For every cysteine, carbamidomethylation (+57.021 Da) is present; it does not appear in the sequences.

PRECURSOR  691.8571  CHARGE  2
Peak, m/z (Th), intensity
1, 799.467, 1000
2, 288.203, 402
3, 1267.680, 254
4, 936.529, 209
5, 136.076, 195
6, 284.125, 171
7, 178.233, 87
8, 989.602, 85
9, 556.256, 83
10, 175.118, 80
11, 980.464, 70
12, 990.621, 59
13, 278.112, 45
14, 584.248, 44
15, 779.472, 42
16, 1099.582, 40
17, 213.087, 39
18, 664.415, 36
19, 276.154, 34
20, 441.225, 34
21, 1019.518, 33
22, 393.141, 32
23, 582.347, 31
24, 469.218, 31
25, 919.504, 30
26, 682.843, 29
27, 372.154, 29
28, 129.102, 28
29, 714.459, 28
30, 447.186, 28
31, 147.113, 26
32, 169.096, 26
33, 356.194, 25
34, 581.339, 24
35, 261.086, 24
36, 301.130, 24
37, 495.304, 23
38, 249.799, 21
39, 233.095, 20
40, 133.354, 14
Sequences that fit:
1. DPAYHPVLSDLR (99%)
Share of listed intensity explained: 75%
Cleavages seen: 7 of 11
Protein: KAT8 regulatory NSL complex subunit 1 (LOC113505753, A0A7E5WU47)
Observed mass: 1381.700 Da
Interpreted peaks: 799.47 = y7 | 288.20 = y2 | 1267.68 = y11 | 936.53 = y8 | 136.08 = immonium Y | 284.13 = b3 | 556.26 = a5 | 175.12 = y1 | 584.25 = b5 | 1099.58 = y9 | 213.09 = b2 | 469.22 = internal PAYH | 919.50 = y8-17 | 447.19 = b4 | 169.10 = internal PA | 301.13 = internal YH

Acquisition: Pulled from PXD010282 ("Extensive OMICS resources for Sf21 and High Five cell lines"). Species listed for the study: Spodoptera frugiperda and Trichoplusia ni. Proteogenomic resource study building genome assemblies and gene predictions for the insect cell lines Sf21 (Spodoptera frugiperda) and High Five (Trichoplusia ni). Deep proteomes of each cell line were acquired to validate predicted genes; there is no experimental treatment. Cleavage enzyme: trypsin. Where isotope peaks gave a fragment's charge, it was converted to its singly charged m/z.